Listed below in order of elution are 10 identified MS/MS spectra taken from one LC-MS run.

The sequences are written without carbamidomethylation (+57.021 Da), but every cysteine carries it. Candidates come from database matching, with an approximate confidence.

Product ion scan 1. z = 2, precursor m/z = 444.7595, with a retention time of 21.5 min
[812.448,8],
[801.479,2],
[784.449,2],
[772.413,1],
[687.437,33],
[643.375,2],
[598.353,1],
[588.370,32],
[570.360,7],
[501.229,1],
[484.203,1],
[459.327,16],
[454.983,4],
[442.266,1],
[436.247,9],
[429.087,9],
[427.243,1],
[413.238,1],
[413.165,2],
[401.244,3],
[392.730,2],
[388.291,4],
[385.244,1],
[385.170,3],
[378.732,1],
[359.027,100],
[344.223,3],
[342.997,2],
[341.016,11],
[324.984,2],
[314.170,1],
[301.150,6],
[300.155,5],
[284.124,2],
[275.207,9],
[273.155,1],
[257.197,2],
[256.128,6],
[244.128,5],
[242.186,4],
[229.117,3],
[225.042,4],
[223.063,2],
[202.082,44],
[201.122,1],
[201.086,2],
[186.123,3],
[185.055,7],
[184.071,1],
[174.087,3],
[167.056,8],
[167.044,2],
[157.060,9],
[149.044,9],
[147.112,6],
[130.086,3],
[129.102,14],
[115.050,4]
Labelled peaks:
147.11: y(1)
275.21: y(2)
388.29: y(3)
459.33: y(4)
588.37: y(5)
687.44: y(6)
344.22: y(6) 2+
801.48: y(7)
401.24: y(7) 2+
202.08: b(2)
301.15: b(3)
501.23: b(5)
129.10: y(1)-H2O
130.09: y(1)-NH3
257.20: y(2)-H2O
570.36: y(5)-H2O
784.45: y(7)-NH3
392.73: y(7)-NH3 2+
184.07: b(2)-H2O
185.06: b(2)-NH3
284.12: b(3)-NH3
413.17: b(4)-NH3
484.20: b(5)-NH3
174.09: a(2)
273.16: a(3)
436.25: prec-NH3 2+
201.09: internal EA
201.12: internal VE-CO
229.12: internal VE
242.19: internal LK
300.16: internal VEA
314.17: internal EAL
413.24: internal VEAL
442.27: internal EALK
Top hit: SNVEALKK (near certain, 99%)

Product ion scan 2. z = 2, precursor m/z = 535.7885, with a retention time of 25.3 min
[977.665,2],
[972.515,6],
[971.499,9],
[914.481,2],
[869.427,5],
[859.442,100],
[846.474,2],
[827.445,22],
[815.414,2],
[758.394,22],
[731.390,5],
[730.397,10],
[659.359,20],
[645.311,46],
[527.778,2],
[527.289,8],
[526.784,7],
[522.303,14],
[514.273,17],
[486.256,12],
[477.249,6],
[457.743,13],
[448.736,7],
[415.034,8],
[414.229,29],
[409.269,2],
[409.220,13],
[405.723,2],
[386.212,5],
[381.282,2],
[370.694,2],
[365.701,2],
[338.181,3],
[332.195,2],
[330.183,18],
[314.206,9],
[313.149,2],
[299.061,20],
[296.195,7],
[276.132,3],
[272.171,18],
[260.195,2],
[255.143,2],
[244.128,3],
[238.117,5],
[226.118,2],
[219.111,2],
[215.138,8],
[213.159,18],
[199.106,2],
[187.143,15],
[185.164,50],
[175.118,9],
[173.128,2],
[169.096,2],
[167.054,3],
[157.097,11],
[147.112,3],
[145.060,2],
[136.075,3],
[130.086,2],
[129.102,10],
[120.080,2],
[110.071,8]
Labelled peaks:
175.12: y(1)
338.18: y(2)
409.22: y(3)
522.30: y(4)
659.36: y(5)
330.18: y(5) 2+
730.40: y(6)
365.70: y(6) 2+
827.45: y(7)
414.23: y(7) 2+
914.48: y(8)
457.74: y(8) 2+
971.50: y(9)
486.26: y(9) 2+
157.10: b(2)
244.13: b(3)
448.74: b(9) 2+
477.25: y(9)-H2O 2+
226.12: b(3)-H2O
129.10: a(2)
526.78: prec-H2O 2+
313.15: internal GSPA
110.07: immonium H
136.08: immonium Y
527.29: prec-H2O 2+ 13C
Top hit: VGSPAHLAYR (near certain, 99%)
Probable co-eluting peptide: VITIMQNPR, charge 2, m/z 536.30; its peaks: b(2) 213.16, y(2) 272.17, b(3) 314.21, y(3) 386.21, y(4) 514.27, y(5) 645.31, y(6) 758.39, y(7) 859.44

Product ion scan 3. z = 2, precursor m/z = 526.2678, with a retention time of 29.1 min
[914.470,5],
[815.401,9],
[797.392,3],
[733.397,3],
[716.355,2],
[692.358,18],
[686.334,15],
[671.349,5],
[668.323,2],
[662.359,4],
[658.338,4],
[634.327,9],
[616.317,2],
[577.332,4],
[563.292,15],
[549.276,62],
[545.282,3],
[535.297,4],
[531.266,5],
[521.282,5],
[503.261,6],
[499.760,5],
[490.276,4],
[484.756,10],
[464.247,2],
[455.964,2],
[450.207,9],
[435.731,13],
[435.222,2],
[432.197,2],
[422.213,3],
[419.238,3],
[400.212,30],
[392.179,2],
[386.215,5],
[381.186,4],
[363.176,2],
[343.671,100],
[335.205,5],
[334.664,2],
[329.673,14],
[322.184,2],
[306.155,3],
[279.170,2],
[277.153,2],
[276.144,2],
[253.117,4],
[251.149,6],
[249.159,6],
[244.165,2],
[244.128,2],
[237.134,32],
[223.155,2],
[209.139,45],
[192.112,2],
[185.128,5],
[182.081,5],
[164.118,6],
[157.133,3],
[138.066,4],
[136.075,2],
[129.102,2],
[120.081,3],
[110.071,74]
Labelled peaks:
182.08: y(1)
253.12: y(2)
503.26: y(4)
671.35: y(6)
815.40: y(8)
914.47: y(9)
237.13: b(2)
381.19: b(4)
549.28: b(6)
686.33: b(7)
343.67: b(7) 2+
400.21: b(8) 2+
435.73: b(9) 2+
797.39: y(8)-H2O
276.14: b(3)-H2O
363.18: b(4)-H2O
531.27: b(6)-H2O
668.32: b(7)-H2O
334.66: b(7)-H2O 2+
209.14: a(2)
521.28: a(6)
658.34: a(7)
157.13: internal LA-CO
185.13: internal LA
223.16: internal HL-CO
244.13: internal VGS
251.15: internal HL
306.16: internal PAH
322.18: internal AHL
419.24: internal PAHL
490.28: internal PAHLA
110.07: immonium H
136.08: immonium Y
Top hit: HVGSPAHLAY (near certain, 99%)

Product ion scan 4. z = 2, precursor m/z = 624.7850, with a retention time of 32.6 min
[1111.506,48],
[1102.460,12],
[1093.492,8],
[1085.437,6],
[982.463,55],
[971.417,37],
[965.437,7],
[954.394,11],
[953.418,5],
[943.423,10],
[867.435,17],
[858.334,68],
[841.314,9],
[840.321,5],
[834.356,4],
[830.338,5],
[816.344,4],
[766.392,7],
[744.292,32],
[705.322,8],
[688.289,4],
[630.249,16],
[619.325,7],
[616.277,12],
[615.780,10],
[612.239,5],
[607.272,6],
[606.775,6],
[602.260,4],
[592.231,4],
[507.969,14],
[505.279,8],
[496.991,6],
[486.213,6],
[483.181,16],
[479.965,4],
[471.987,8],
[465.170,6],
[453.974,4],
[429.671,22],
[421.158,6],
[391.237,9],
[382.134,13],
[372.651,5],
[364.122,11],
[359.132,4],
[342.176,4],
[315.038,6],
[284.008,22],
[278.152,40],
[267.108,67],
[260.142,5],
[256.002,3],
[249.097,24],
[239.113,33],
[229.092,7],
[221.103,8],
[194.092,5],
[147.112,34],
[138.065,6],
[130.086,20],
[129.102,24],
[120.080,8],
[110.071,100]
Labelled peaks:
147.11: y(1)
278.15: y(2)
391.24: y(3)
505.28: y(4)
619.33: y(5)
766.39: y(6)
867.44: y(7)
982.46: y(8)
1111.51: y(9)
267.11: b(2)
382.13: b(3)
483.18: b(4)
630.25: b(5)
744.29: b(6)
372.65: b(6) 2+
858.33: b(7)
429.67: b(7) 2+
971.42: b(8)
486.21: b(8) 2+
1102.46: b(9)
129.10: y(1)-H2O
130.09: y(1)-NH3
260.14: y(2)-H2O
965.44: y(8)-NH3
1093.49: y(9)-H2O
249.10: b(2)-H2O
364.12: b(3)-H2O
465.17: b(4)-H2O
612.24: b(5)-H2O
840.32: b(7)-H2O
841.31: b(7)-NH3
421.16: b(7)-NH3 2+
954.39: b(8)-NH3
1085.44: b(9)-NH3
239.11: a(2)
830.34: a(7)
943.42: a(8)
615.78: prec-H2O 2+
616.28: prec-NH3 2+
229.09: internal NN
342.18: internal NNL
110.07: immonium H
120.08: immonium F
Top hit: HEDTFNNLMK (near certain, 99%)

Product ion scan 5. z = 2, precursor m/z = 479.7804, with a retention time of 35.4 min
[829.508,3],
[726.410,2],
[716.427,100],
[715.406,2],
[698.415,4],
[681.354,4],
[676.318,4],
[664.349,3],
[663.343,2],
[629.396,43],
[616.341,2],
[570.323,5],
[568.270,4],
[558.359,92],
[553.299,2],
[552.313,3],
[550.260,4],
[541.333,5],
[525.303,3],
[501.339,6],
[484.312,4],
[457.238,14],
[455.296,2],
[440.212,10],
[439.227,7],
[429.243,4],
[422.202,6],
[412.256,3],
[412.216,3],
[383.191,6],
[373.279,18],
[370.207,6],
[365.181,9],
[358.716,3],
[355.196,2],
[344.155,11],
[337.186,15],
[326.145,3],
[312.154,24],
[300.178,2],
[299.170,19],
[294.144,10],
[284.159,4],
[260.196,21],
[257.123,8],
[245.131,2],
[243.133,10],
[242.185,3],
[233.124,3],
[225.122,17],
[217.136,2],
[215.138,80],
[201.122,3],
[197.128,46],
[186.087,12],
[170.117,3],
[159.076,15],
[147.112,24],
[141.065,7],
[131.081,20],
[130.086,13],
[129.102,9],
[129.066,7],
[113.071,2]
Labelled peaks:
147.11: y(1)
260.20: y(2)
373.28: y(3)
501.34: y(4)
558.36: y(5)
629.40: y(6)
716.43: y(7)
358.72: y(7) 2+
829.51: y(8)
243.13: b(2)
129.10: y(1)-H2O
130.09: y(1)-NH3
242.19: y(2)-H2O
484.31: y(4)-NH3
541.33: y(5)-NH3
698.42: y(7)-H2O
225.12: b(2)-H2O
312.15: b(3)-H2O
383.19: b(4)-H2O
440.21: b(5)-H2O
568.27: b(6)-H2O
681.35: b(7)-H2O
215.14: a(2)
129.07: internal AG
131.08: internal SA-CO
141.07: internal SA-H2O
159.08: internal SA
186.09: internal GQ
201.12: internal LS
257.12: internal AGQ
299.17: internal GQL
344.16: internal SAGQ
370.21: internal AGQL
412.26: internal GQLL
Top hit: ELSAGQLLK (near certain, 99%)

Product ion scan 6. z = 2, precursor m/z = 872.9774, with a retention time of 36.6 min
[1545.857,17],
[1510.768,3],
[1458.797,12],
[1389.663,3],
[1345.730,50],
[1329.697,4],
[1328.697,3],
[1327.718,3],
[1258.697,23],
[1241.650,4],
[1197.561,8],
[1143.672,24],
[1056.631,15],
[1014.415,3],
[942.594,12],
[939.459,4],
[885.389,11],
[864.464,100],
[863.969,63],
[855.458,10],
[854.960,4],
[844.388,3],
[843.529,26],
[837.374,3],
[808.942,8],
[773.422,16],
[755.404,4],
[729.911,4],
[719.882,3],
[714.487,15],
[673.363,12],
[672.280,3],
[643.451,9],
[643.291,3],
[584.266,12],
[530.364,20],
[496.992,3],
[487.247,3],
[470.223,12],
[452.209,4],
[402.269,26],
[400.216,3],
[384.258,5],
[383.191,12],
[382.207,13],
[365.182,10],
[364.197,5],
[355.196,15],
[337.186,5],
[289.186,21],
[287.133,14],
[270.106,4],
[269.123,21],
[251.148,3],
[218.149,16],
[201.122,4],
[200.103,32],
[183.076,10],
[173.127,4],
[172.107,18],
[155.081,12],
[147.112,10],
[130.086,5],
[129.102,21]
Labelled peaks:
402.27: y(4)
530.36: y(5)
643.45: y(6)
714.49: y(7)
843.53: y(8)
942.59: y(9)
1056.63: y(10)
1143.67: y(11)
1258.70: y(12)
1345.73: y(13)
673.36: y(13) 2+
1458.80: y(14)
729.91: y(14) 2+
1545.86: y(15)
773.42: y(15) 2+
808.94: y(16) 2+
200.10: b(2)
287.13: b(3)
400.22: b(4)
487.25: b(5)
384.26: y(4)-H2O
1241.65: y(12)-NH3
1327.72: y(13)-H2O
1328.70: y(13)-NH3
183.08: b(2)-NH3
269.12: b(3)-H2O
270.11: b(3)-NH3
382.21: b(4)-H2O
383.19: b(4)-NH3
470.22: b(5)-NH3
584.27: b(6)-H2O
672.28: b(7)-NH3
885.39: b(9)-NH3
1197.56: b(12)-H2O
172.11: a(2)
863.97: prec-H2O 2+
864.46: prec-NH3 2+
173.13: internal SL-CO
201.12: internal SL
1329.70: y(13)-NH3 13C
Top hit: QASLSDSNVEALKKLAA (near certain, 99%)

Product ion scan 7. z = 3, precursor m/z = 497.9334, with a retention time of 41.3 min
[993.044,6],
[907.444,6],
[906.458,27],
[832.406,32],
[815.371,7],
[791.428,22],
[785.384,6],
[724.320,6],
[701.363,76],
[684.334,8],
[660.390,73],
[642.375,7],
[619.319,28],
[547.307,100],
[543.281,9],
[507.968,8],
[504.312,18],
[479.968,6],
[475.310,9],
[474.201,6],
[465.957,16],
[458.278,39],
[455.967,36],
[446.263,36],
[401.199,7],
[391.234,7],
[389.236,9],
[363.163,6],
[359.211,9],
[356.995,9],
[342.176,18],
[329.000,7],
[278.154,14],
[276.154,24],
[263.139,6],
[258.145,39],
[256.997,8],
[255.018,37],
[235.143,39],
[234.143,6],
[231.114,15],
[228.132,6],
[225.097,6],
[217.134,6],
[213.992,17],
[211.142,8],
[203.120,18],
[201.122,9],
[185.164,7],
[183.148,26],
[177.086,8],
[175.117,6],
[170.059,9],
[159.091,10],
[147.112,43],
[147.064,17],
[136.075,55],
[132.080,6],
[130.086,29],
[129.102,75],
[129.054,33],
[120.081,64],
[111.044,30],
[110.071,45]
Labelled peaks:
147.11: y(1)
276.15: y(2)
389.24: y(3)
446.26: y(4)
547.31: y(5)
660.39: y(6)
791.43: y(7)
906.46: y(8)
359.21: b(3)
458.28: b(4)
701.36: b(6)
832.41: b(7)
129.10: y(1)-H2O
130.09: y(1)-NH3
258.15: y(2)-H2O
642.38: y(6)-H2O
211.14: b(2)-NH3
684.33: b(6)-NH3
342.18: b(6)-H2O 2+
815.37: b(7)-NH3
543.28: b(10)-H2O 2+
203.12: internal VM-CO
228.13: internal VQ
231.11: internal VM
401.20: internal TGIE
474.20: internal MVQD
Top hit: KVMVQDMLTGIEK (near certain, 99%)

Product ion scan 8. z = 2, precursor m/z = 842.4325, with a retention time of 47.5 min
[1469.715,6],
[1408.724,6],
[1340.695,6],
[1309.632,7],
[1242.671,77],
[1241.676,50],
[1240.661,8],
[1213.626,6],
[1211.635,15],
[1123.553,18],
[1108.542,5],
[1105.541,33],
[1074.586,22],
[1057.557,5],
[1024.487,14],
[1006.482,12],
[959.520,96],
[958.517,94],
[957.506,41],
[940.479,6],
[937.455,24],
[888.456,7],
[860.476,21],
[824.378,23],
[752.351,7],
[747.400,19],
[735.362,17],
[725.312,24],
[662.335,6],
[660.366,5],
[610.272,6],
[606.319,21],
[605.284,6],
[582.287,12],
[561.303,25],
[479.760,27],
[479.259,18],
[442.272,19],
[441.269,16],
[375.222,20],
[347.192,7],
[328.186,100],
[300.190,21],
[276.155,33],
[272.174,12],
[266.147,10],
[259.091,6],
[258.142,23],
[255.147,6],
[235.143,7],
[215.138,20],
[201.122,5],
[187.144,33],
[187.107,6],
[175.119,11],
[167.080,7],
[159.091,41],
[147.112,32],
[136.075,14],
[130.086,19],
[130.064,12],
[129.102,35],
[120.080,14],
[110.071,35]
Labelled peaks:
147.11: y(1)
276.16: y(2)
375.22: y(3)
561.30: y(4)
660.37: y(5)
747.40: y(6)
860.48: y(7)
1074.59: y(9)
1211.64: y(10)
606.32: y(10) 2+
1340.70: y(11)
1469.72: y(12)
735.36: y(12) 2+
215.14: b(2)
610.27: b(5)
725.31: b(6)
824.38: b(7)
937.46: b(8)
1024.49: b(9)
1123.55: b(10)
1309.63: b(11)
1408.72: b(12)
129.10: y(1)-H2O
130.09: y(1)-NH3
258.14: y(2)-H2O
1057.56: y(9)-NH3
662.34: y(11)-NH3 2+
1006.48: b(9)-H2O
1105.54: b(10)-H2O
187.14: a(2)
582.29: a(5)
187.11: internal SV
201.12: internal LS
259.09: internal EE
300.19: internal VLS
328.19: internal DVL
110.07: immonium H
159.09: immonium W
Top hit: TLEEHDVLSVWVEK (near certain, 99%)

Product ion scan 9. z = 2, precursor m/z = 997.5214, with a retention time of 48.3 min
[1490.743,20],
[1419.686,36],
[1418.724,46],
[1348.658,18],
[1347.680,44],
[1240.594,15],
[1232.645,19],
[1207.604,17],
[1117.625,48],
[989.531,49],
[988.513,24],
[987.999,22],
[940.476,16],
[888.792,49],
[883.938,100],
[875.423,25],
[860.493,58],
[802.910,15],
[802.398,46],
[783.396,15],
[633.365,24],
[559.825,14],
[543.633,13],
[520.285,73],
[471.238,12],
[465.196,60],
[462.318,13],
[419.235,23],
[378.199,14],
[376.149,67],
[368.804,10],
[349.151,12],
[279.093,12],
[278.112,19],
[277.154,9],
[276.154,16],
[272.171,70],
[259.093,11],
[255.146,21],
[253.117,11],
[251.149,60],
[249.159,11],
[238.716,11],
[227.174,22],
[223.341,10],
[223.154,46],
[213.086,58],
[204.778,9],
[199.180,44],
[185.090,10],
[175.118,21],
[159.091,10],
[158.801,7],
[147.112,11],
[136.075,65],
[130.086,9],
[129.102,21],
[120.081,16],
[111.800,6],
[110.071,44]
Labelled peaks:
175.12: y(1)
272.17: y(2)
419.24: y(3)
520.29: y(4)
633.37: y(5)
860.49: y(7)
989.53: y(8)
1117.63: y(9)
1232.65: y(10)
1347.68: y(11)
1418.72: y(12)
802.40: y(14) 2+
883.94: y(15) 2+
940.48: y(16) 2+
227.17: b(2)
255.15: y(2)-NH3
875.42: y(15)-NH3 2+
199.18: a(2)
988.00: prec-H2O 2+
988.51: prec-NH3 2+
249.16: internal IY-CO
277.15: internal IY
278.11: internal YN
349.15: internal YNA
120.08: immonium F
136.08: immonium Y
Top hit: LIYNAADDKENLITFPR selected as M+1 (very likely, 90%)

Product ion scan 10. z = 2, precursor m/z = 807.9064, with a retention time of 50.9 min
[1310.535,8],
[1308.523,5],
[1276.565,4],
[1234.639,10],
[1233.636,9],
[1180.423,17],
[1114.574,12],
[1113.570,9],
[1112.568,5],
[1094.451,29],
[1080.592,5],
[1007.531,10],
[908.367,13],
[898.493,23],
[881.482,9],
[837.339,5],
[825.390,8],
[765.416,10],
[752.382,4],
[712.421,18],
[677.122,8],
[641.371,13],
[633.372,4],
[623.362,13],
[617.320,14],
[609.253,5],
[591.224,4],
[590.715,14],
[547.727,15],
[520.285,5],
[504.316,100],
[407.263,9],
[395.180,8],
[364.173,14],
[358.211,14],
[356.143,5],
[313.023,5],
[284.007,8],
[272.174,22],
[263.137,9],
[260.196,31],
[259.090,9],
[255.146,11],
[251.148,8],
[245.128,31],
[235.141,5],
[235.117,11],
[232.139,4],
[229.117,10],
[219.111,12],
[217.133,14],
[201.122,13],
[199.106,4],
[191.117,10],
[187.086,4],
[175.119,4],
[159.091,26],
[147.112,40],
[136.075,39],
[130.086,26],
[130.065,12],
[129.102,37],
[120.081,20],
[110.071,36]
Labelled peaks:
147.11: y(1)
260.20: y(2)
407.26: y(3)
504.32: y(4)
641.37: y(5)
712.42: y(6)
898.49: y(7)
129.10: y(1)-H2O
130.09: y(1)-NH3
358.21: internal PFL
395.18: internal WAH
110.07: immonium H
120.08: immonium F
159.09: immonium W
Top hit: (+42.01)-SASRLCWAHPFLK (very likely, 90%)

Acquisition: Sample source (organism): Homo sapiens. Fragmentation = HCD.